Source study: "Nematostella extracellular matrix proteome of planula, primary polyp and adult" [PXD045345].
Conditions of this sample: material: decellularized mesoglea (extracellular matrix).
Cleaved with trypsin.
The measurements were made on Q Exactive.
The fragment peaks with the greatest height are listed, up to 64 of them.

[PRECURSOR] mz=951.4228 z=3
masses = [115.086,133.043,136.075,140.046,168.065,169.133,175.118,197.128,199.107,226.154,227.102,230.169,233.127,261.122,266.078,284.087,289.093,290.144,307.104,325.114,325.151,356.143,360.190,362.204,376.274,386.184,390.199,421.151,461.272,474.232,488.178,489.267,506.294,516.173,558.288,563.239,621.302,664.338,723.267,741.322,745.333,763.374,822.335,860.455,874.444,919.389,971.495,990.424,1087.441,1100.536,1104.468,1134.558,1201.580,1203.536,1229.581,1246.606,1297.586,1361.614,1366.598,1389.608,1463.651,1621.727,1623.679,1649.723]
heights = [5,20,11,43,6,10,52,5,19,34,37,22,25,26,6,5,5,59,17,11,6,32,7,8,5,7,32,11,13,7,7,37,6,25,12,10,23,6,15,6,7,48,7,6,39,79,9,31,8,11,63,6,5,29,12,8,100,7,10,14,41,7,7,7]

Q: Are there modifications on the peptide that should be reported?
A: Yes. To report: carbamidomethylation on C1, carbamidomethylation on C3, a TMT 6/10/11-plex tag on K5, carbamidomethylation on C9 and carbamidomethylation on C17.

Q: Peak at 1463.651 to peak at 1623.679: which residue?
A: The spacing comes out at 160.028. That corresponds to cysteine (C) with carbamidomethylation, residue mass 160.031.

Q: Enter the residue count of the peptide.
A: The peptide has 22 residues.

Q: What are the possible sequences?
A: C[+57.0215]VC[+57.0215]PK[+229.1629]PEEC[+57.0215]PYVNAPVC[+57.0215]GTDDR (0.99)

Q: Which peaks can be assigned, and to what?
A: {"133.043": "a1", "136.075": "immonium Y", "169.133": "internal PV-CO", "175.118": "y1", "197.128": "internal PV", "199.107": "internal PE-CO", "227.102": "internal PE", "230.169": "tag ion", "233.127": "internal PY-CO", "261.122": "internal PY", "290.144": "y2", "356.143": "internal PEE", "360.190": "internal PYV", "421.151": "internal C[+57.0215]PY", "474.232": "internal PYVN", "516.173": "internal PEEC[+57.0215]", "563.239": "y5", "723.267": "y6", "822.335": "y7", "874.444": "b5", "919.389": "y8", "971.495": "b6", "990.424": "y9", "1087.441": "y10-NH3", "1100.536": "b7", "1104.468": "y10", "1201.580": "a8", "1203.536": "y11", "1229.581": "b8", "1361.614": "a9", "1366.598": "y12", "1389.608": "b9", "1463.651": "y13", "1621.727": "a11", "1623.679": "y14", "1649.723": "b11"}

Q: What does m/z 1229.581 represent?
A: The signal at m/z 1229.581 corresponds to b8, namely the first 8 residues (CVCPKPEE), charge 1+.

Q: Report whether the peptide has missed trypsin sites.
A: Zero missed sites.

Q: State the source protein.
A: Kazal-like domain-containing protein (NEMVEDRAFT_v1g107573, A7S7E5), residues 336 to 357.

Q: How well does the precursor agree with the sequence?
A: By calculation the m/z is 951.4273, which means an error of -4.7 ppm.